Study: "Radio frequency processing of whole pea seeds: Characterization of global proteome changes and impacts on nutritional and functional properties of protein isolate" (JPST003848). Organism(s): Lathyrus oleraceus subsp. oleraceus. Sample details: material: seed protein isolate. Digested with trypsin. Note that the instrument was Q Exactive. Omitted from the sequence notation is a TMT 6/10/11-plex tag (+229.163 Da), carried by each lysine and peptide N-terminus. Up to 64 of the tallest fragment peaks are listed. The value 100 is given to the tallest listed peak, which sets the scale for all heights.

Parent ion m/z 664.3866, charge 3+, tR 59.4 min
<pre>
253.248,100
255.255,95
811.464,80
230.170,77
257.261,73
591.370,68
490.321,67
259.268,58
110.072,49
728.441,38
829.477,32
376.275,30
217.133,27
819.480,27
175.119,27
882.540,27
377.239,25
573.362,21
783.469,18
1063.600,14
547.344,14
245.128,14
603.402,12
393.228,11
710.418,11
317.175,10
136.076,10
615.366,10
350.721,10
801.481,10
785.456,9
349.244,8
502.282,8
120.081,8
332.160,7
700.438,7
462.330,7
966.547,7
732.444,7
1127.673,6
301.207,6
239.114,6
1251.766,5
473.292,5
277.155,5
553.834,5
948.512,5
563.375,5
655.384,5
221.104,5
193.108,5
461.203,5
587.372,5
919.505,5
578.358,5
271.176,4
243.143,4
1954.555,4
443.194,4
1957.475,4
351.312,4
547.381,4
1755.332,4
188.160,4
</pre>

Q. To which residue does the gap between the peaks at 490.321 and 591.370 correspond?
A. The match is threonine (T): gap 101.049, residue mass 101.048.

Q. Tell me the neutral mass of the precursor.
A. In daltons, 1990.138, from (m/z − 1.00728) × 3.

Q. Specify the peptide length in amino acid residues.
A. Number of residues: 13.

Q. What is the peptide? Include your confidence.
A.
1) FITHTVPFSEINK | 99%

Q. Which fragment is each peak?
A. 110.072 Imm-H, 120.081 Imm-F, 217.133 int PF-CO, 221.104 int TH-H2O, 230.170 tag ion, 239.114 int TH, 245.128 int PF, 332.160 int PFS, 349.244 a1, 376.275 y1, 377.239 b1, 461.203 int PFSE, 462.330 a2, 473.292 y2-NH3, 490.321 b2, 563.375 a3, 573.362 b3-H2O, 591.370 b3, 603.402 y3, 710.418 b4-H2O, 732.444 y4, 801.481 a5, 811.464 b5-H2O, 819.480 y5, 829.477 b5, 966.547 y6, 1063.600 y7

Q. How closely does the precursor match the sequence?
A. Taking 664.3837 as the calculated m/z, the error equals +4.3 ppm.

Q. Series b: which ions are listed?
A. b1, b2, b3 and b5.

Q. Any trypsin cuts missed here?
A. No missed sites.